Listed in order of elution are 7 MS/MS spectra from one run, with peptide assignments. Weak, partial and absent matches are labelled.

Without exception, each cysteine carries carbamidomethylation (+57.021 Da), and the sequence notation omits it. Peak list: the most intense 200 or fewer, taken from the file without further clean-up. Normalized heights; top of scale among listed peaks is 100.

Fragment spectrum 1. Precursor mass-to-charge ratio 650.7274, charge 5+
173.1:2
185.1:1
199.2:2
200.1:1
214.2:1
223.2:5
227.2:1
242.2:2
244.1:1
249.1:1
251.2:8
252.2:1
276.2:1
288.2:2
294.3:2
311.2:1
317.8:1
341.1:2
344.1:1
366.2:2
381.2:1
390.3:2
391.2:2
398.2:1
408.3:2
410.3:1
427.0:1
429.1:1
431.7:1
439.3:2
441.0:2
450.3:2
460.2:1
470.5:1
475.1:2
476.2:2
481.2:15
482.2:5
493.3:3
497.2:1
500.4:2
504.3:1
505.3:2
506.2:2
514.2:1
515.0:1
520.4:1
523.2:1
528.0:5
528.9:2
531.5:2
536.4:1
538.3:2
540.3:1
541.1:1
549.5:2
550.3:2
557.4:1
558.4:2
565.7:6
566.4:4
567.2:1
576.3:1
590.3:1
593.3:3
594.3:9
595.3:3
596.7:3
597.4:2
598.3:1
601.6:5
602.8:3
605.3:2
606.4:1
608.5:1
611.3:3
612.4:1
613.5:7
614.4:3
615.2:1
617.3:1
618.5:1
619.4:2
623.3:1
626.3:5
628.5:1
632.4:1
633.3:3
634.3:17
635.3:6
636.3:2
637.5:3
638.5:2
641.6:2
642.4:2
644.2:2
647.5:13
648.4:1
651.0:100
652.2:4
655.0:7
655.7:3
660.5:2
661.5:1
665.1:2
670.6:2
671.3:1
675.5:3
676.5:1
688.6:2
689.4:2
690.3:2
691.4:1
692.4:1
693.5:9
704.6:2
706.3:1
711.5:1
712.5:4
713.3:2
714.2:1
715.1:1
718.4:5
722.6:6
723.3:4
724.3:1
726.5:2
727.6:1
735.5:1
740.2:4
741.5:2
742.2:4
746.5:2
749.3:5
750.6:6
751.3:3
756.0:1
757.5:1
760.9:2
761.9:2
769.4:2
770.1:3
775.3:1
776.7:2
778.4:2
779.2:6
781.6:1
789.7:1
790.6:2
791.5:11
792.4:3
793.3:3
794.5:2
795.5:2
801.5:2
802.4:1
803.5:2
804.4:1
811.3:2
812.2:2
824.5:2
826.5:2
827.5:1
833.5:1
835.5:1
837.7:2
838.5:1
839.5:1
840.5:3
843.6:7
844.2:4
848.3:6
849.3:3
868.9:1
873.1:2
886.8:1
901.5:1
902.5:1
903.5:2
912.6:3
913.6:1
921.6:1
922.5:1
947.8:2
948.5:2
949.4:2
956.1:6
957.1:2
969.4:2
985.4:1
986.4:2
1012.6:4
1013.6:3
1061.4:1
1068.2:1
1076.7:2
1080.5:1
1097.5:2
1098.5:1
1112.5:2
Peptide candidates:
1. HLDDLKGTFAALSELHCDKLHVDPENFK [near certain]
Modified residues: only the fixed ones
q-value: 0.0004
Measured neutral mass: 3248.601 Da
Matched peaks:
223.2 → a2+
251.2 → b2+
276.2 → y2-H2O+
294.3 → y2+
366.2 → b3+
408.3 → y3+
481.2 → b4+
482.2 → b4+ 13C
594.3 → b5+
595.3 → b5+ 13C
617.3 → y5-NH3+
634.3 → y5+
635.3 → y5+ 13C
647.5 → parent-H2O^5
749.3 → y6+
843.6 → y22+++
848.3 → y7+
849.3 → y7+ 13C
985.4 → y8+
1012.6 → b18++

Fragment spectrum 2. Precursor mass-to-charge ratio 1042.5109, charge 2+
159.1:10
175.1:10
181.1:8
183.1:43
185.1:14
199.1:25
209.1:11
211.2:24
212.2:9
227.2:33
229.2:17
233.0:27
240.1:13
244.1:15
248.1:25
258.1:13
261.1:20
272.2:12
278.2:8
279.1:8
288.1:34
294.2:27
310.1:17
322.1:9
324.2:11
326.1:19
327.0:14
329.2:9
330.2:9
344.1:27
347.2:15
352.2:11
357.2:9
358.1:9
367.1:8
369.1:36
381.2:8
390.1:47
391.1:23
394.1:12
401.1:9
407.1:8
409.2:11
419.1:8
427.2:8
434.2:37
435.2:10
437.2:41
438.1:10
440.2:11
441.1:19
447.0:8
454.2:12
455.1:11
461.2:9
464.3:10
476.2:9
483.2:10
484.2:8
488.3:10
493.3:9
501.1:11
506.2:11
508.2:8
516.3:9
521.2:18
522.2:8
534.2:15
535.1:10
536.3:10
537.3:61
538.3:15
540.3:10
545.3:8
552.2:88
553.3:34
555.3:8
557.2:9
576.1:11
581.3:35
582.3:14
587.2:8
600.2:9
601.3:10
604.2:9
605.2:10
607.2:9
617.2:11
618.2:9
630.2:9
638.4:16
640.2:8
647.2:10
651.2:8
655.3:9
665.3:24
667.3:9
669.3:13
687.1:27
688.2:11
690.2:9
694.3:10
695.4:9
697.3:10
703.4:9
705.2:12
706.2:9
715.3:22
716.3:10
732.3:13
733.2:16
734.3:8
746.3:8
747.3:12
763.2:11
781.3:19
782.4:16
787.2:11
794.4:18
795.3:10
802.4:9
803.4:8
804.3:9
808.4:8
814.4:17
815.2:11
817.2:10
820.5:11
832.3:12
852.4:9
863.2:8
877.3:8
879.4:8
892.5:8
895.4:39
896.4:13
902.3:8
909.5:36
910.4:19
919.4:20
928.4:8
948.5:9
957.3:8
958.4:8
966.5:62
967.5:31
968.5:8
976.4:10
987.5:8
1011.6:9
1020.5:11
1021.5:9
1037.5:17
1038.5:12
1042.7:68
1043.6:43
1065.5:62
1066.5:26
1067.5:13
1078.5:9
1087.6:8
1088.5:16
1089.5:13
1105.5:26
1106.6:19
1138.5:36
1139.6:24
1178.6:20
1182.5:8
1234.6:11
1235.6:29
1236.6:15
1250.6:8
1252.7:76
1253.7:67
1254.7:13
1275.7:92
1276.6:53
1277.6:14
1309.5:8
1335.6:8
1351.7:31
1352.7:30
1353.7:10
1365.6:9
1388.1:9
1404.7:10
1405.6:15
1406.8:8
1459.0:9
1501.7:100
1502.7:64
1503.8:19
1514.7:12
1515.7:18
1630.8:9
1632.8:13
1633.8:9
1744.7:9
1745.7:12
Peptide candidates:
1. MEENLANRSHAELETALR [long shot]
Measured neutral mass: 2083.007 Da
Matched peaks:
175.1 → y1+
233.0 → a2+
261.1 → b2+
288.1 → y2+
390.1 → b3+
476.2 → a4+
600.2 → b5-NH3+
617.2 → b5+
802.4 → b7+
902.3 → y8+
958.4 → b8+
1182.5 → b10+
1235.6 → b11-H2O+
1236.6 → b11-H2O+ 13C

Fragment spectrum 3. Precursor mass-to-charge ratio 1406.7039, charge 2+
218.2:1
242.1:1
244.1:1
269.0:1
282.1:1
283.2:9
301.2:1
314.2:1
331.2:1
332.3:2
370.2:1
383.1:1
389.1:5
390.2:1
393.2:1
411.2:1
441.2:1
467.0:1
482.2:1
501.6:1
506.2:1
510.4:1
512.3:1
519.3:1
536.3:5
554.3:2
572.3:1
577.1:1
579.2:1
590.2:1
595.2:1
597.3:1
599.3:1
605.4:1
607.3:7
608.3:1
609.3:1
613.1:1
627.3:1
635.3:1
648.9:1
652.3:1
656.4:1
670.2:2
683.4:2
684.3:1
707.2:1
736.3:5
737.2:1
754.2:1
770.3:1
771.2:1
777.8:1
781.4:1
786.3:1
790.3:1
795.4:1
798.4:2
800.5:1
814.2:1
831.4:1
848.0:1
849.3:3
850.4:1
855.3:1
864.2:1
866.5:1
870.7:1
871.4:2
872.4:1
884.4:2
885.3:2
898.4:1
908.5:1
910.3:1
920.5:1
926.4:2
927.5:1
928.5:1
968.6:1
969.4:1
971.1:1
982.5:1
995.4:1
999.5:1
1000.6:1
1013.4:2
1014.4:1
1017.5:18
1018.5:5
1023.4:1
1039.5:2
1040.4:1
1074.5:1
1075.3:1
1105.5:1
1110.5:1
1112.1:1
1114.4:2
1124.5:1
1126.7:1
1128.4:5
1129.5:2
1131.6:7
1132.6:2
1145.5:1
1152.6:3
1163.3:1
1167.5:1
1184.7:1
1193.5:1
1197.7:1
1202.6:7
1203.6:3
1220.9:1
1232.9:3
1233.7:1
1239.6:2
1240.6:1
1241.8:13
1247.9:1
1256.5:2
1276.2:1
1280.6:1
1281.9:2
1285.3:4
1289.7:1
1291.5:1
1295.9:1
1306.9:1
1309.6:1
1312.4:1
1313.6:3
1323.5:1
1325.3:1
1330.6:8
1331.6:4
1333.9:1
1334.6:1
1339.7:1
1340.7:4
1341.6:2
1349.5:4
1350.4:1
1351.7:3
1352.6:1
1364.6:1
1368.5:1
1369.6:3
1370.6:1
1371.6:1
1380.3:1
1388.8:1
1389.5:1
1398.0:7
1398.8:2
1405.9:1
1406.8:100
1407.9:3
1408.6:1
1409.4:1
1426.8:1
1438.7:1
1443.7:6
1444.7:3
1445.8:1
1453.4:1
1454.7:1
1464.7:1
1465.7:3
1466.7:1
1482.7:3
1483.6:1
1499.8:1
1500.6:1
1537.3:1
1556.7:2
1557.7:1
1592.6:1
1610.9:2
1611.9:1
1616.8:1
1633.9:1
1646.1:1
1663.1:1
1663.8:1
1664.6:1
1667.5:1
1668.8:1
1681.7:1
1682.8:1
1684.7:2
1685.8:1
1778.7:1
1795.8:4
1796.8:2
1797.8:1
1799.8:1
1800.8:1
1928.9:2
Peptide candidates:
1. DQSPGKGTLEDQIIQANPALEAFGNAK [near certain]
Modified residues: none
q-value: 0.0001
Measured neutral mass: 2811.393 Da
Matched peaks:
218.2 → y2+
244.1 → b2+
332.3 → y3+
389.1 → y4+
390.2 → y4+ 13C
411.2 → b4-NH3+
536.3 → y5+
595.2 → b6-H2O+
607.3 → y6+
608.3 → y6+ 13C
652.3 → b7-H2O+
670.2 → b7+
736.3 → y7+
737.2 → y7+ 13C
754.2 → b8-NH3+
831.4 → y8-H2O+
849.3 → y8+
850.4 → y8+ 13C
884.4 → b9+
920.5 → y9+
995.4 → b10-H2O+
999.5 → y10-H2O+
1013.4 → b10+
1014.4 → b10+ 13C
1017.5 → y10+
1018.5 → y10+ 13C
1110.5 → b11-H2O+
1114.4 → y11-NH3+
1128.4 → b11+
1129.5 → b11+ 13C
1131.6 → y11+
1132.6 → y11+ 13C
1202.6 → y12+
1203.6 → y12+ 13C
1239.6 → b12-NH3+
1240.6 → b12-NH3+ 13C
1241.8 → y24++
1256.5 → b12+
1285.3 → y25++
1313.6 → y13-NH3+
1330.6 → y13+
1331.6 → y13+ 13C
1349.5 → y26++
1369.6 → b13+
1370.6 → b13+ 13C
1398.0 → parent-H2O++
1443.7 → y14+
1444.7 → y14+ 13C
1464.7 → b14-H2O+
1465.7 → b14-NH3+
1466.7 → b14-NH3+ 13C
1482.7 → b14+
1483.6 → b14+ 13C
1556.7 → y15+
1557.7 → y15+ 13C
1610.9 → b15+
1611.9 → b15+ 13C
1663.8 → b16-H2O+
1664.6 → b16-H2O+ 13C
1681.7 → b16+
1682.8 → b16+ 13C
1684.7 → y16+
1685.8 → y16+ 13C
1795.8 → b17+
1796.8 → b17+ 13C
1799.8 → y17+
1800.8 → y17+ 13C
1928.9 → y18+

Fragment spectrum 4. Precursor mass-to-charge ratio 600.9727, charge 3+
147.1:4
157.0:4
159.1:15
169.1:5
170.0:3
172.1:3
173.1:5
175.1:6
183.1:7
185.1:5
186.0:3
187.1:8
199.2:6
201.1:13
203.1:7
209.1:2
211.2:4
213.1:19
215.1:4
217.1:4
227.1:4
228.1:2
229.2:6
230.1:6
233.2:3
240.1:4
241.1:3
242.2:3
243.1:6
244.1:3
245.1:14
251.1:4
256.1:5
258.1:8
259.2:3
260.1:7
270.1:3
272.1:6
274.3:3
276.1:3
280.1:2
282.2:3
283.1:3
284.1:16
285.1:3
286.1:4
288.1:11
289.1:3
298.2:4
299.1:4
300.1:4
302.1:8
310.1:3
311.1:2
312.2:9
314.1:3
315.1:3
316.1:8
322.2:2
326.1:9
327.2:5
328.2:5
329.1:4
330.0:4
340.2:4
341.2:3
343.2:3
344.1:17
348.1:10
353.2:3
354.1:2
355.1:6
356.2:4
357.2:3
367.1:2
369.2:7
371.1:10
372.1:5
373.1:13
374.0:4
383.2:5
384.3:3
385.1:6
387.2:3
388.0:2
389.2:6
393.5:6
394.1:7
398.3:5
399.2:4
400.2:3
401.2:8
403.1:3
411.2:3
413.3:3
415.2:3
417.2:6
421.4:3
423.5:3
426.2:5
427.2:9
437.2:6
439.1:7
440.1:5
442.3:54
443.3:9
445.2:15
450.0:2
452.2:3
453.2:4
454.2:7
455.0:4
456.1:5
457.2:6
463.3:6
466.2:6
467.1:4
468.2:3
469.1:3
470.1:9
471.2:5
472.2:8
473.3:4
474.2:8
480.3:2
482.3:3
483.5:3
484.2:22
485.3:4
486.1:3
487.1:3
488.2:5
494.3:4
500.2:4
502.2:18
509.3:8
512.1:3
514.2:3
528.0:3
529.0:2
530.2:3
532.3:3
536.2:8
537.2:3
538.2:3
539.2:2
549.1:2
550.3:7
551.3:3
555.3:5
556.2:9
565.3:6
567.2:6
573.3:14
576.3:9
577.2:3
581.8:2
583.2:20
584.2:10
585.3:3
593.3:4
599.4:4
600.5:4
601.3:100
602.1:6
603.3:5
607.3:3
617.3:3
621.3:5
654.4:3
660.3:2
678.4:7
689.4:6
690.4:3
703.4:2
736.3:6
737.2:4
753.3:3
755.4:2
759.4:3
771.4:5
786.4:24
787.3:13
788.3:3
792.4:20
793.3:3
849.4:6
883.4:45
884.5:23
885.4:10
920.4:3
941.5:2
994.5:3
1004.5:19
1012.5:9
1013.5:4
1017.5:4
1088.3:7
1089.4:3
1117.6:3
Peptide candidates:
1. DSVSITWEPPLLDGGSK [near certain]
Modified residues: none
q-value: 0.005
Measured neutral mass: 1799.896 Da
Matched peaks:
147.1 → y1+
159.1 → imm. W
185.1 → b2-H2O+
203.1 → b2+
284.1 → b3-H2O+
302.1 → b3+
348.1 → y4+
371.1 → b4-H2O+
389.2 → b4+
442.3 → y9++
463.3 → y5+
484.2 → b5-H2O+
485.3 → b5-H2O+ 13C
502.2 → b5+
576.3 → y6+
577.2 → y6+ 13C
689.4 → y7+
690.4 → y7+ 13C
786.4 → y8+
787.3 → y8+ 13C
883.4 → y9+
884.5 → y9+ 13C
1012.5 → y10+
1013.5 → y10+ 13C

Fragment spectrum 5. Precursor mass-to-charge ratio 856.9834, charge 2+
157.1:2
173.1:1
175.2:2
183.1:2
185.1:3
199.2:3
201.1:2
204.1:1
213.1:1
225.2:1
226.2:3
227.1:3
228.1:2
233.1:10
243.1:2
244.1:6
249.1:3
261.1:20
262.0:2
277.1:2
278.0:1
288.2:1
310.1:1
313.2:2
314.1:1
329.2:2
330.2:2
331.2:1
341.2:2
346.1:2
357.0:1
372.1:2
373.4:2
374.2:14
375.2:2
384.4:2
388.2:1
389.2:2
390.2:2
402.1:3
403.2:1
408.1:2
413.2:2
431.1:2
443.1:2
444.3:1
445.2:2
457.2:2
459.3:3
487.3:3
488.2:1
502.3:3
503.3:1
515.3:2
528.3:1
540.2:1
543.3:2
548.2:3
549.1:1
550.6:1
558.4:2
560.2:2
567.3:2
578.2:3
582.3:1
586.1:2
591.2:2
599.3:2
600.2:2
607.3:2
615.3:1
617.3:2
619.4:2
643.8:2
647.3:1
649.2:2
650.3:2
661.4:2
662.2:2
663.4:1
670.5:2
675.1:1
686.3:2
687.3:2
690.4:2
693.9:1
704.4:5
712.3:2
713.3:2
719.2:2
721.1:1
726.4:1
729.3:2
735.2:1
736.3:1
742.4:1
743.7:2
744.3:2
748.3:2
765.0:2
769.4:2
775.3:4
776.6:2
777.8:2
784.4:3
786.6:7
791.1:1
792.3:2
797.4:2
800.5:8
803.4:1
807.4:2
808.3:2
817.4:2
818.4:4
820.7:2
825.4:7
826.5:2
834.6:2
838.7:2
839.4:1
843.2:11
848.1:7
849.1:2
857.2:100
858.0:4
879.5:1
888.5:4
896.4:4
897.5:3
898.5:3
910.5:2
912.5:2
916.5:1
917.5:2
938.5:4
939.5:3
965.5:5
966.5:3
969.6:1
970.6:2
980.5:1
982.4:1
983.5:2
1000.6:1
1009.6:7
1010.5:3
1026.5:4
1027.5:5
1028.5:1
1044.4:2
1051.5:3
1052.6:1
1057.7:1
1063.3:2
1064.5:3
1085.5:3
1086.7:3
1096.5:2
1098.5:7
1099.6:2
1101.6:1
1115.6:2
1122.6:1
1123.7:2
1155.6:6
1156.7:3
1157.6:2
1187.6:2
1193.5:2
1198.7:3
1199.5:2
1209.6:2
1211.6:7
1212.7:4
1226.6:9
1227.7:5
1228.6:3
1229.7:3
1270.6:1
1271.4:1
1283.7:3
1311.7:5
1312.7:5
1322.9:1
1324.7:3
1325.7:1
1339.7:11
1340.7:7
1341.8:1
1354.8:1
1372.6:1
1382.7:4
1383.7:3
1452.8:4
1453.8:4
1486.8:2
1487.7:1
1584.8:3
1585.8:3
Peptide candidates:
1. ANKQTAEVALANLKNK [very likely]
Modified residues: none
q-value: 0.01
Measured neutral mass: 1711.952 Da
Matched peaks:
243.1 → y2-H2O+
244.1 → y2-NH3+
261.1 → y2+
389.2 → y3+
502.3 → y4+
515.3 → a5+
543.3 → b5+
599.3 → y5-NH3+
687.3 → y6+
726.4 → b7-NH3+
800.5 → y7+
825.4 → b8-NH3+
826.5 → b8-NH3+ 13C
848.1 → parent-H2O++
896.4 → b9-NH3+
970.6 → y9+
1009.6 → b10-NH3+
1010.5 → b10-NH3+ 13C
1026.5 → b10+
1193.5 → b12-H2O+
1211.6 → b12+
1212.7 → b12+ 13C
1324.7 → b13+
1325.7 → b13+ 13C
1452.8 → b14+
1453.8 → b14+ 13C

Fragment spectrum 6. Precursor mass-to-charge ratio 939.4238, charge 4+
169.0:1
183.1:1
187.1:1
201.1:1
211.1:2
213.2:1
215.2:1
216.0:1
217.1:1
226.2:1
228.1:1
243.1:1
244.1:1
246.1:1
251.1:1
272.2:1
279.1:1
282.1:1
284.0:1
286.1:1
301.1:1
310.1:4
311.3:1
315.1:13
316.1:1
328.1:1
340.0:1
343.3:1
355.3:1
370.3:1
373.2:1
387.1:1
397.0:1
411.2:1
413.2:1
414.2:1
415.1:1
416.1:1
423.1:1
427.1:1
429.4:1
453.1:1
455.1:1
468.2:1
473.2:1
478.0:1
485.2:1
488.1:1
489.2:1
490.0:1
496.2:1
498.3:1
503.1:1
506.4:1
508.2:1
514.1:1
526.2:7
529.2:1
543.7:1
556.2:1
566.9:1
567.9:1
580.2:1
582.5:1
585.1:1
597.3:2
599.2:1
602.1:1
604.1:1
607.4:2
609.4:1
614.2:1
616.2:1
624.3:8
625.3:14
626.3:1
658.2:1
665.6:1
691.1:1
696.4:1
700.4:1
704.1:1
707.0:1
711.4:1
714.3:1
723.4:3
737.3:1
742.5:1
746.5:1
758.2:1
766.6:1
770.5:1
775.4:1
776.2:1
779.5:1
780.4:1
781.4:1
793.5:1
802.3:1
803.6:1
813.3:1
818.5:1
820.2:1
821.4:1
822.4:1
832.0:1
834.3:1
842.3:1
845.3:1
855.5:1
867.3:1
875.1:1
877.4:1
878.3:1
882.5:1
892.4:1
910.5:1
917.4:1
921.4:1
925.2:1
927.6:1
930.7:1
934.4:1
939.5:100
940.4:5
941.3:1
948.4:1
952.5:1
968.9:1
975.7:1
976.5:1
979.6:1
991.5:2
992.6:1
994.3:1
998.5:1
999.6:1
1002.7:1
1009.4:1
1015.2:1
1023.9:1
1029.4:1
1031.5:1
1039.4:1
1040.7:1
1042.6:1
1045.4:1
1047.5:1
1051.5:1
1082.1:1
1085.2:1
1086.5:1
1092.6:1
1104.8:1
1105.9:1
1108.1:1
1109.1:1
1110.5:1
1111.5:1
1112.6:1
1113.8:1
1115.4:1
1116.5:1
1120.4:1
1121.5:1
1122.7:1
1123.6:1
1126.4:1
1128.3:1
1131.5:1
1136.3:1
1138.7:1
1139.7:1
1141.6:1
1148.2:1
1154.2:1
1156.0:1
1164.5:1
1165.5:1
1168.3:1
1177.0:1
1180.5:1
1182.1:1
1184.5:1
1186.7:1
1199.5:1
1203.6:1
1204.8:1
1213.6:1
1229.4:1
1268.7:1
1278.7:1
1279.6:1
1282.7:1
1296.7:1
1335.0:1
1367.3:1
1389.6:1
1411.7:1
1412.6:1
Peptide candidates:
1. NEEDIGAGDQGLMFGYATDETEECMPLTIVLAHK [very likely]
Modified residues: only the fixed ones
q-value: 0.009
Measured neutral mass: 3753.666 Da
Matched peaks:
244.1 → b2+
373.2 → b3+
488.1 → b4+
658.2 → b6+
991.5 → y9+
992.6 → y9+ 13C
1086.5 → b11+
1122.7 → y10+
1199.5 → b12+
1282.7 → y11+
1411.7 → y12+
1412.6 → y12+ 13C

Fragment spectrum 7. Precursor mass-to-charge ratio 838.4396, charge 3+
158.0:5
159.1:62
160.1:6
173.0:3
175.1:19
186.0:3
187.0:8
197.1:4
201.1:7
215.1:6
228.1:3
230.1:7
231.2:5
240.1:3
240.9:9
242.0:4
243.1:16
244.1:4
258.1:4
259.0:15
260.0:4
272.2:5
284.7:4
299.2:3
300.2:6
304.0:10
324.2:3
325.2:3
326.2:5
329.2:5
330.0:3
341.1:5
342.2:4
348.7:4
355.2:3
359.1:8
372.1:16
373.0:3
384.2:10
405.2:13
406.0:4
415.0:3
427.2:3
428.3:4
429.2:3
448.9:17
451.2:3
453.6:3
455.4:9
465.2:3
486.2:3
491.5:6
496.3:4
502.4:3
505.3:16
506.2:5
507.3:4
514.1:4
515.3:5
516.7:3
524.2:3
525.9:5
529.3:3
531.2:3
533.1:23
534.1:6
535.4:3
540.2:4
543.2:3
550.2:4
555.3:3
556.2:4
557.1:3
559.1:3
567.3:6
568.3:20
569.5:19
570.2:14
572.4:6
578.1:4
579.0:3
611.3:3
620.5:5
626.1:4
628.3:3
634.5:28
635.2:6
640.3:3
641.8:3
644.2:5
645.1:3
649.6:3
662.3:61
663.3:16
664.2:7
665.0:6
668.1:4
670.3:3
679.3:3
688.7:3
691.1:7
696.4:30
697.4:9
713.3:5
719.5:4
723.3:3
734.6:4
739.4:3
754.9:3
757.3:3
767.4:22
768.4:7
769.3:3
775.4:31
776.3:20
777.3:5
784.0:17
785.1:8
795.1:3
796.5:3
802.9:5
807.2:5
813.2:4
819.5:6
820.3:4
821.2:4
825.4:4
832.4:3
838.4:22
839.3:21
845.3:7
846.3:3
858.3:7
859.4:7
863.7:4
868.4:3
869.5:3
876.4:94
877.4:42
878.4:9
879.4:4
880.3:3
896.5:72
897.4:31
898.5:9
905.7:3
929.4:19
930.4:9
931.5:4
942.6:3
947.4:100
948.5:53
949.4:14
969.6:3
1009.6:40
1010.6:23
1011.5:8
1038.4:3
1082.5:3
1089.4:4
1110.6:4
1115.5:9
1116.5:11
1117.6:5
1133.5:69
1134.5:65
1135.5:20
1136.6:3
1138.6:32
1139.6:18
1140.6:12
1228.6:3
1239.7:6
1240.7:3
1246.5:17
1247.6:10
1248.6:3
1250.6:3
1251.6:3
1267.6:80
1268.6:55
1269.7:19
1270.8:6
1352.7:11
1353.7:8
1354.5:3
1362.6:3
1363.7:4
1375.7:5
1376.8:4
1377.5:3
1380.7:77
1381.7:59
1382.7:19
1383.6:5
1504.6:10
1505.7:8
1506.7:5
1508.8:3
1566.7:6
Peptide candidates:
1. RANLLQAEIEELWATLEQTER [near certain]
Modified residues: none
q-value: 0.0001
Measured neutral mass: 2512.297 Da
Matched peaks:
159.1 → imm. W
175.1 → y1+
228.1 → b2+
304.0 → y2+
384.2 → b7++
405.2 → y3+
406.0 → y3+ 13C
448.9 → b8++
505.3 → b9++
515.3 → y4-H2O+
568.3 → b5+
570.2 → b10++
634.5 → b11++
662.3 → y5+
663.3 → y5+ 13C
696.4 → b6+
697.4 → b6+ 13C
757.3 → y6-H2O+
767.4 → b7+
768.4 → b7+ 13C
775.4 → y6+
776.3 → y6+ 13C
784.0 → b13++
876.4 → y7+
877.4 → y7+ 13C
896.5 → b8+
897.4 → b8+ 13C
929.4 → y8-H2O+
947.4 → y8+
948.5 → y8+ 13C
1009.6 → b9+
1010.6 → b9+ 13C
1115.5 → y9-H2O+
1116.5 → y9-NH3+
1117.6 → y9-NH3+ 13C
1133.5 → y9+
1138.6 → b10+
1139.6 → b10+ 13C
1246.5 → y10+
1247.6 → y10+ 13C
1267.6 → b11+
1268.6 → b11+ 13C
1375.7 → y11+
1376.8 → y11+ 13C
1380.7 → b12+
1381.7 → b12+ 13C
1504.6 → y12+
1505.7 → y12+ 13C
1566.7 → b13+

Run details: Organism of origin: Homo sapiens. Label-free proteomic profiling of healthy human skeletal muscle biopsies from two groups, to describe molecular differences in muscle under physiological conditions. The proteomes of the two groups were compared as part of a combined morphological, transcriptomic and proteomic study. The sample: material: skeletal muscle biopsy; clinical group: healthy (no neuromuscular disorder); extract: whole tissue protein lysate, tryptic digest. Protease used: trypsin. Fragmentation by HCD; spectra measured on Orbitrap Fusion Lumos. Fragments were measured at unit resolution, so match them within 0.5 m/z.